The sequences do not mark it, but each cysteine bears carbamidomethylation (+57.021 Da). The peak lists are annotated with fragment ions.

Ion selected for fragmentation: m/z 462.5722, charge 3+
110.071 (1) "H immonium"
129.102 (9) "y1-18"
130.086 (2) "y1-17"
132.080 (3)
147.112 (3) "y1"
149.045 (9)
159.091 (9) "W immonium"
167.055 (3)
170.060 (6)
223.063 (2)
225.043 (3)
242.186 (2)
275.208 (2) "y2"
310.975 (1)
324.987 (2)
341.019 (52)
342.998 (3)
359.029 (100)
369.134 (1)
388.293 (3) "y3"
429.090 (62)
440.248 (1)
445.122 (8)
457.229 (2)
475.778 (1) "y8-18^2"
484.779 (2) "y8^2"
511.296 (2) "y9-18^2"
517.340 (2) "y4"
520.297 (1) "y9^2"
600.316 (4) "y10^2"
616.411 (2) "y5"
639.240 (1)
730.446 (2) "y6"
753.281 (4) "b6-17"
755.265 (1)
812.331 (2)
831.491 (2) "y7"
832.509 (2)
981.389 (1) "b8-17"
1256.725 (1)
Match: WCAHTNVELKK, probability 0.90
Modified residues: only the fixed ones | Theoretical neutral mass: 1384.6922 Da | Error: +1.9 ppm | Share of listed intensity explained: 16% | Bond coverage: 10 of 10 | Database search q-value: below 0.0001 | Neutral mass: 1384.695 Da

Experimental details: Sample source (organism): Homo sapiens. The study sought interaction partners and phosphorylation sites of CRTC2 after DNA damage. Conditions of this sample: strain: HCCLM3; material: cells; treatment: ionizing irradiation; extract: CRTC2 pull-down, tryptic digest. Digestion of the proteins employed trypsin. Precursors were fragmented using HCD; instrument: Orbitrap Eclipse.